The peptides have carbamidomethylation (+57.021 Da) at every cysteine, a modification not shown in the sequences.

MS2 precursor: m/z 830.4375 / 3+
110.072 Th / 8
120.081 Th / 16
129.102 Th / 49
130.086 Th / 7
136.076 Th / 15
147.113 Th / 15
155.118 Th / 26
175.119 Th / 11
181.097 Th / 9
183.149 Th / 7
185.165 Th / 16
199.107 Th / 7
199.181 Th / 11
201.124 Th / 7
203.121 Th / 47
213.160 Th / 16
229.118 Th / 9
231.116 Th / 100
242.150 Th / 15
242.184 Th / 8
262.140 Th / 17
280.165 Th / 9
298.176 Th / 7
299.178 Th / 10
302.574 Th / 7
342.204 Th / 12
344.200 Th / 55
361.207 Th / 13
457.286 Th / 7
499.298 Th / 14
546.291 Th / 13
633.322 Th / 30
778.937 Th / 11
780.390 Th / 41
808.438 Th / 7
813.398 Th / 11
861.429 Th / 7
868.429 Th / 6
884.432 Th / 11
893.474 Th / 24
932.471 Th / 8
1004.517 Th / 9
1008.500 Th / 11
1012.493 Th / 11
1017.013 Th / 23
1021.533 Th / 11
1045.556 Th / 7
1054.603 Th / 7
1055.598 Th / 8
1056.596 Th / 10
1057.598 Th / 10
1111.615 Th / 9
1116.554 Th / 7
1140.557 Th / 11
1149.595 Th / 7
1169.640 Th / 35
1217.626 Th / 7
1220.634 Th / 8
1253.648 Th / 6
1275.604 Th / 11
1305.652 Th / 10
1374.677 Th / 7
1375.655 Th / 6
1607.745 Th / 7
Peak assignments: 120.081 -> Imm-F; 129.102 -> y1-H2O; 130.086 -> y1-NH3; 147.113 -> y1; 181.097 -> PT-H2O internal; 199.107 -> PT internal; 201.124 -> TV internal; 203.121 -> a2; 231.116 -> b2; 242.150 -> QL internal; 262.140 -> y2; 280.165 -> PTV-H2O internal; 298.176 -> PTV internal; 344.200 -> b3; 361.207 -> y3; 457.286 -> b4; 546.291 -> y5; 633.322 -> y6; 780.390 -> y7; 868.429 -> y15++; 893.474 -> y8; 1004.517 -> y9-NH3; 1008.500 -> y18-NH3++; 1017.013 -> y18++; 1021.533 -> y9; 1149.595 -> y10; 1220.634 -> y11; 1607.745 -> y14
Potential peptides:
#1 VMILPTVKEEEAQQLFSGQVDK | 0.99
Modified residues: none
Theoretical neutral mass: 2488.2883 Da
Precursor mass error: +0.9 ppm
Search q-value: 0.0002
Order not shown by the fragments: V1-M2, P5-V7, G18-Q19

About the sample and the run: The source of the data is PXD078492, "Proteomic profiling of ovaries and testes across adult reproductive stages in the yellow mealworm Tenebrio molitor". Species: Tenebrio molitor. The sample: material: ovary; time: 1 days post-eclosion. Enzyme used for proteolysis: trypsin. Which instrument and fragmentation? Q Exactive HF and HCD.